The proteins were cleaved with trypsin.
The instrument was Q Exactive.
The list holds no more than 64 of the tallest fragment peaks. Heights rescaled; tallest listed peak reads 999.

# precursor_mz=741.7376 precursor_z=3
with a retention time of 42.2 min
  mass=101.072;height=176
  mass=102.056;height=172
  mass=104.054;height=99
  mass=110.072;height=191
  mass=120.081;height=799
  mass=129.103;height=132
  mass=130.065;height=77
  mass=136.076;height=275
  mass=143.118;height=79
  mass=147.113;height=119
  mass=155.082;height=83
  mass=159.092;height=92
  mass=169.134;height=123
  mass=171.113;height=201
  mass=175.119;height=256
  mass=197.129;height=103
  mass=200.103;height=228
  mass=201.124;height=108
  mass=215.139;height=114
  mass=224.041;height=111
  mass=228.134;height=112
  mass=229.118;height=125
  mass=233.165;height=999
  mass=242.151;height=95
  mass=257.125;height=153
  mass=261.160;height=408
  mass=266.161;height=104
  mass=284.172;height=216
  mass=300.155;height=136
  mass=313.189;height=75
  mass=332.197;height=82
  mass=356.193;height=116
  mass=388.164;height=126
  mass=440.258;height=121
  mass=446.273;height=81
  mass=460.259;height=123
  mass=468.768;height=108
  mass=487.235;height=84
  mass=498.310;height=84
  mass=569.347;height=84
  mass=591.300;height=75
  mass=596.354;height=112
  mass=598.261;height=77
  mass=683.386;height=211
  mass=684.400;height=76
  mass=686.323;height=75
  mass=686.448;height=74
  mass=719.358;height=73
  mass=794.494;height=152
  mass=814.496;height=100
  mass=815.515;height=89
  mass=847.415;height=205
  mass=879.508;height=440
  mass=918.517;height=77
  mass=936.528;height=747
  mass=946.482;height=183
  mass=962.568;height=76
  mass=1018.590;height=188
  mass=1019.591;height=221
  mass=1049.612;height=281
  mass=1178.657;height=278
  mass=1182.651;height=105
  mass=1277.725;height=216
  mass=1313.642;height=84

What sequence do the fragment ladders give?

Neutral precursor mass: 2222.191 Da, from m/z 741.7376 at charge 3+.

y-ion ladder, read starting at the C-terminus, from H2O plus a proton (19.018):
y1 147.113: +128.095 = K
y2 284.172: +137.059 = H
y4 498.310: +214.138 = maybe L/I + T; order not shown
y5 569.347: +71.037 = A
y6 683.386: +114.039 = N
y8 879.508: +196.122 = maybe P + V; order not shown
y9 936.528: +57.020 = G
y10 1049.612: +113.084 = L/I
y11 1178.657: +129.045 = E
y12 1277.725: +99.068 = V
From the final y ion to the whole peptide (MH+): 945.47 = residues left unassigned

b ions, from the N-terminus, starting at a proton (1.007):
b2 261.160: +260.153 = maybe F + L/I; order not shown
b3 332.197: +71.037 = A
b4 460.259: +128.062 = Q
b5 591.300: +131.041 = M
b? 719.358: +128.058 = maybe Q, or A + G; order not shown
b? 847.415: +128.057 = Q
b? 946.482: +99.067 = V

These steps get as far as [gap 260.153]AQM[gap 128.058]QVVELG[gap 196.122]NA[gap 214.138]HK, leaving the gaps open. Read L as L or I.

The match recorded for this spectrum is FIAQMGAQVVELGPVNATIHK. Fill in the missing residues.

FI accounts for the 260.153 gap (calc. 260.152).
GA accounts for the 128.058 gap (calc. 128.059).
PV accounts for the 196.122 gap (calc. 196.121).
TI accounts for the 214.138 gap (calc. 214.132).
The peptide's calculated mass is 2222.188 Da.

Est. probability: 0.99
Matched peaks: 101.072 -> imm(Q), 102.056 -> imm(E), 104.054 -> imm(M), 110.072 -> imm(H), 120.081 -> imm(F), 129.103 -> y1-H2O, 143.118 -> internal LG-CO, 147.113 -> y1, 155.082 -> internal GP, 169.134 -> internal PV-CO, 171.113 -> internal LG, 197.129 -> internal PV, 200.103 -> internal AQ, 201.124 -> internal VE-CO, 215.139 -> internal TI, 228.134 -> internal QV, 229.118 -> internal VE, 233.165 -> a2, 257.125 -> internal GAQ, 261.160 -> b2, 266.161 -> y2-H2O, 284.172 -> y2, 300.155 -> internal ELG, 313.189 -> internal IAQ, 332.197 -> b3, 356.193 -> internal GAQV, 388.164 -> internal AQMG, 440.258 -> y8^2+, 460.259 -> b4, 468.768 -> y9^2+, 498.310 -> y4, 569.347 -> y5, 591.300 -> b5, 683.386 -> y6, 719.358 -> b7, 847.415 -> b8, 879.508 -> y8, 918.517 -> y9-H2O, 936.528 -> y9, 946.482 -> b9, 1049.612 -> y10, 1178.657 -> y11, 1277.725 -> y12